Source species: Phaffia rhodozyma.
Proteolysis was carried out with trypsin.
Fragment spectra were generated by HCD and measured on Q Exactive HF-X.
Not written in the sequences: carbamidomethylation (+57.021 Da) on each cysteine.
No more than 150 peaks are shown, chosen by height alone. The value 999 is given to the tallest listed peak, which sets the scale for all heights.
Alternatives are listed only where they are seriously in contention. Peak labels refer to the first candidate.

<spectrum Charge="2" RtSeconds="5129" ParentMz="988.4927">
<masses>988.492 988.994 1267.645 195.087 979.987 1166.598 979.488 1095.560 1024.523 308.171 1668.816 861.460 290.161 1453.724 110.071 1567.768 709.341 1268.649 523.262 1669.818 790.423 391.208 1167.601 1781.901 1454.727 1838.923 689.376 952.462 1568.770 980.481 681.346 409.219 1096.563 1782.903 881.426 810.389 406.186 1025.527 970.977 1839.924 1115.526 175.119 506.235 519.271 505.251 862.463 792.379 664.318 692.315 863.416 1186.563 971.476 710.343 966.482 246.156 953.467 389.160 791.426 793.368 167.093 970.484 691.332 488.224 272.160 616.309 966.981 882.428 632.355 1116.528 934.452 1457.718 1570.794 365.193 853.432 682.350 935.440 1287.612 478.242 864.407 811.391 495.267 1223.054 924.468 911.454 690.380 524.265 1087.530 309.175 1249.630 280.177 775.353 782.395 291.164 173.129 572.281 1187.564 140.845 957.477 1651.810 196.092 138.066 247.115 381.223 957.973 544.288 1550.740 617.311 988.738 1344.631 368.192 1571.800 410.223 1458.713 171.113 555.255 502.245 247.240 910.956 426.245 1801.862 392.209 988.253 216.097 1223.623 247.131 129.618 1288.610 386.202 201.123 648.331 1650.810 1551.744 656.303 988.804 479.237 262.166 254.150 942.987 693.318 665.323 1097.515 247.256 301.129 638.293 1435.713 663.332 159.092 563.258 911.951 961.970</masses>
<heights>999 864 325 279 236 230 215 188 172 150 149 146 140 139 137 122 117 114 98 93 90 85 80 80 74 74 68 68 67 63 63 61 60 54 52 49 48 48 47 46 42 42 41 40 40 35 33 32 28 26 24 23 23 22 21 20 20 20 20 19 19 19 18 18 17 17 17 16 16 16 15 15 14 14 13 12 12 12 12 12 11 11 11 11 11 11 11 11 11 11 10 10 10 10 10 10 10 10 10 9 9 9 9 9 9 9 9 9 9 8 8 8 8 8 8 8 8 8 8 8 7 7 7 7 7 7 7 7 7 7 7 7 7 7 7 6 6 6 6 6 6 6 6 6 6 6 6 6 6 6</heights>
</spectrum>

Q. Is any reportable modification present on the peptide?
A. No.

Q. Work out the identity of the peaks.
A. 175.119 (y1); 246.156 (y2); 406.186 (y3); 519.271 (y4); 632.355 (y5); 689.376 (y6); 790.423 (y7); 861.460 (y8); 1024.523 (y9); 1095.560 (y10); 1166.598 (y11); 1267.645 (y12); 1453.724 (y13); 1567.768 (y14); 1668.816 (y15); 1781.901 (y16); 1838.923 (y17); 195.087 (b2); 308.171 (b3); 409.219 (b4); 523.262 (b5); 709.341 (b6); 810.389 (b7); 881.426 (b8); 952.462 (b9); 1115.526 (b10); 1186.563 (b11); 1287.612 (b12); 1344.631 (b13); 1457.718 (b14); 1570.794 (b15); 1801.862 (b17); 389.160 (y3-NH3); 502.245 (y4-NH3); 1249.630 (y12-H2O); 1435.713 (y13-H2O); 1550.740 (y14-NH3); 1650.810 (y15-H2O); 910.956 (y17-H2O^2); 911.454 (y17-NH3^2); 290.161 (b3-H2O); 391.208 (b4-H2O); 505.251 (b5-H2O); 506.235 (b5-NH3); 691.332 (b6-H2O); 692.315 (b6-NH3); 792.379 (b7-H2O); 793.368 (b7-NH3); 863.416 (b8-H2O); 864.407 (b8-NH3); 934.452 (b9-H2O); 935.440 (b9-NH3); 1097.515 (b10-H2O); 167.093 (a2); 280.177 (a3); 381.223 (a4); 495.267 (a5); 681.346 (a6); 782.395 (a7); 853.432 (a8); 924.468 (a9); 1087.530 (a10); 979.488 (prec-H2O^2); 988.492 (prec^2); 171.113 (int(GL)); 216.097 (int(TN)); 254.150 (int(GLT-H2O)); 272.160 (int(GLT)); 301.129 (int(NW)); 386.202 (int(GLTN)); 110.071 (imm. H); 159.092 (imm. W); 196.092 (b2+i); 291.164 (b3-H2O+i); 309.175 (b3+i); 392.209 (b4-H2O+i); 410.223 (b4+i); 524.265 (b5+i); 682.350 (a6+i); 690.380 (y6+i); 693.318 (b6-NH3+i); 710.343 (b6+i); 791.426 (y7+i); 811.391 (b7+i); 862.463 (y8+i); 882.428 (b8+i); 911.951 (y17-NH3^2+i); 953.467 (b9+i); 979.987 (prec-H2O^2+i); 980.481 (prec-H2O^2+2i); 988.994 (prec^2+i); 1025.527 (y9+i); 1096.563 (y10+i); 1116.528 (b10+i); 1167.601 (y11+i); 1187.564 (b11+i); 1268.649 (y12+i); 1288.610 (b12+i); 1454.727 (y13+i); 1458.713 (b14+i); 1551.744 (y14-NH3+i); 1568.770 (y14+i); 1571.800 (b15+i); 1651.810 (y15-H2O+i); 1669.818 (y15+i); 1782.903 (y16+i); 1839.924 (y17+i)

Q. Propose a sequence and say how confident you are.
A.
1. HGLTNWTAAYATGLLCAR (confidence 99%)

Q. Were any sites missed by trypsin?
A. No, none.

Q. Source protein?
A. 60s ribosomal protein l5 (A0A0F7SHW7), residues 90 to 107.